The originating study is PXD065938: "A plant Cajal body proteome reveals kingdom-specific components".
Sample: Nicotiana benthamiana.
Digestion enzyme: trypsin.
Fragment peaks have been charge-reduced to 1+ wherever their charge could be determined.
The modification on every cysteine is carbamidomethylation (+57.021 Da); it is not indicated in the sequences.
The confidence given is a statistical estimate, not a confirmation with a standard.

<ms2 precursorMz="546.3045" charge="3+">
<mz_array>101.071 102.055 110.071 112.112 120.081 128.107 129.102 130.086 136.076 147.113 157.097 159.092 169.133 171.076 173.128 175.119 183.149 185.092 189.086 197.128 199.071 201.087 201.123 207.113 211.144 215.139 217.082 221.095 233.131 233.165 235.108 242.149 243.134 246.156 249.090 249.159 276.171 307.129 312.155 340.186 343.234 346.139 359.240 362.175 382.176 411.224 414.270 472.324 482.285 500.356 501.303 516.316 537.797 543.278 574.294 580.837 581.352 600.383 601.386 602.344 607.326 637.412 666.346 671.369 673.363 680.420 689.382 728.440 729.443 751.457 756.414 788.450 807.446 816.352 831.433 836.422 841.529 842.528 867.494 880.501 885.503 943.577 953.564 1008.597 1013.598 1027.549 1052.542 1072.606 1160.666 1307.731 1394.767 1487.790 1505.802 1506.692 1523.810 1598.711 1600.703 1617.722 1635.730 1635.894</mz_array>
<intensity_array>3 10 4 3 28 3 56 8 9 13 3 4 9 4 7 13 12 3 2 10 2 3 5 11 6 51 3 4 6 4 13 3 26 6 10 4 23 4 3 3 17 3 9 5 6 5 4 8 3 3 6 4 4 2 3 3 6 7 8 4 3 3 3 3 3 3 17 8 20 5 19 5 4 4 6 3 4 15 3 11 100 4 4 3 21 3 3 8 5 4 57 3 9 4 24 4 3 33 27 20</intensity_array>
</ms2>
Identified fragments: 147.113 = y1 +K, 343.234 = y3 +PV, 414.270 = y4 +A, 501.303 = y5 +S, 602.344 = y6 +T, 689.382 = y7 +S, 788.450 = y8 +V, 885.503 = y9 +P, 1013.598 = y10 +K, 1160.666 = y11 +F, 580.837 = y11^2, 1307.731 = y12 +F, 1394.767 = y13 +S, 1523.810 = y14 +E, 243.134 = b2 +LE, 129.102 = y1-H2O, 130.086 = y1-NH3, 242.149 = y5-H2O^2, 671.369 = y7-H2O, 867.494 = y9-H2O, 1505.802 = y14-H2O, 312.155 = b3-H2O, 831.433 = b7-H2O, 215.139 = a2, 169.133 = internal-PV-CO, 171.076 = internal-ST-H2O, 189.086 = internal-ST, 197.128 = internal-PV, 199.071 = internal-ES-H2O, 207.113 = internal-SF-CO, 217.082 = internal-ES, 235.108 = internal-SF, 276.171 = internal-FK, 382.176 = internal-SFF, 543.278 = internal-PVSTSA, 102.055 = imm E, 120.081 = imm F
Proposed sequence: LESFFKPVSTSAPVK (prob. 0.99)
PTMs: none | Precursor mass error: +2.7 ppm | Bond coverage: 13 of 14 | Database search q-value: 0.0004 | Observed mass: 1635.892 Da | Residues the ladder does not order: P13-V14